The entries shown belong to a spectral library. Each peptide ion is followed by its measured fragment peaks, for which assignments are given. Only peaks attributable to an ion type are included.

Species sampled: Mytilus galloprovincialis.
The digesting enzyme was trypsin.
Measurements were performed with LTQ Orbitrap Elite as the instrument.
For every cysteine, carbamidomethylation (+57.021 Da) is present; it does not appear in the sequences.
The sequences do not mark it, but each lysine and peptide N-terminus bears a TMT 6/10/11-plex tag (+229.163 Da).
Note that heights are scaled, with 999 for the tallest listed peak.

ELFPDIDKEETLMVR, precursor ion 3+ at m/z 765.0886
120.081 174 immonium F; 175.119 393 y1
230.170 674 cleaved tag; 331.218 132 a1
359.214 457 b1; 444.302 130 a2
472.298 384 b2; 619.364 999 b3
831.448 298 b5; 1059.553 190 b7
Est. probability: 0.99

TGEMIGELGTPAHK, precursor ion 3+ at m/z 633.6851
102.055 153 immonium E; 104.053 30 immonium M
110.071 280 immonium H; 141.103 77 int(PA-28)
159.077 39 int(GT); 169.098 57 int(PA)
171.113 46 int(IG); 187.072 90 int(GE)
209.104 48 int(AH); 230.171 701 cleaved tag
300.156 33 int(IGE); 331.219 47 b1
376.277 806 y1; 388.241 37 b2
489.288 65 a3; 513.335 573 y2
517.283 496 b3; 584.373 362 y3
620.327 131 a4; 648.324 999 b4
681.426 769 y4; 733.413 130 a5
761.408 411 b5; 782.470 43 y5
818.430 677 b6; 839.497 164 y6
919.477 338 a7; 947.472 995 b7
952.586 30 y7; 1060.551 106 b8
1117.574 248 b9; 1190.624 78 a10
1218.622 44 b10
Est. probability: 0.99

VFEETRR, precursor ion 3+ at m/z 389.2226
102.055 188 immonium E; 112.087 130 immonium R-17
120.081 668 immonium F; 175.119 658 y1
230.170 999 cleaved tag; 301.243 211 a1
314.192 58 y2-17; 329.239 422 b1
331.219 65 y2; 415.239 228 y3-17
432.267 46 y3; 476.307 556 b2
544.284 244 y4-17; 561.310 64 y4
577.355 185 a3; 605.350 232 b3
673.325 166 y5-17; 734.392 147 b4
820.393 485 y6-17; 837.420 129 y6
Est. probability: 0.99

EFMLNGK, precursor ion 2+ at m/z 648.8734
102.055 20 immonium E; 120.081 62 immonium F
230.170 999 cleaved tag; 331.218 211 a1
359.213 439 b1; 376.276 212 y1
433.297 200 y2; 478.287 125 a2
506.281 328 b2; 547.340 297 y3
609.327 127 a3; 637.322 402 b3
660.426 193 y4; 722.413 49 a4
750.406 230 b4; 791.466 148 y5
836.449 37 a5; 864.451 124 b5
938.536 131 y6
Est. probability: 0.99

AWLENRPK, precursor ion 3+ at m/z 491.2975
102.055 77 immonium E; 112.087 62 immonium R-17
159.091 314 immonium W; 230.170 999 cleaved tag
273.212 79 a1; 301.207 230 b1
376.276 312 y1; 459.292 55 a2
473.328 662 y2; 487.286 266 b2
586.344 66 y7^2; 600.370 261 b3
612.402 54 y3-17; 726.442 70 y4-17
729.412 248 b4; 826.431 82 b5-17
855.483 76 y5-17
Est. probability: 0.99

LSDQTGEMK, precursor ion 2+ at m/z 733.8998
230.170 999 cleaved tag; 315.259 146 a1
343.255 180 b1; 376.276 219 y1
430.287 97 b2; 507.316 133 y2
545.313 415 b3; 636.356 75 y3
673.372 136 b4; 693.375 138 y4
794.433 216 y5; 905.460 75 y6-17
922.483 195 y6; 960.487 190 b7
1037.510 102 y7; 1124.540 388 y8
Est. probability: 0.99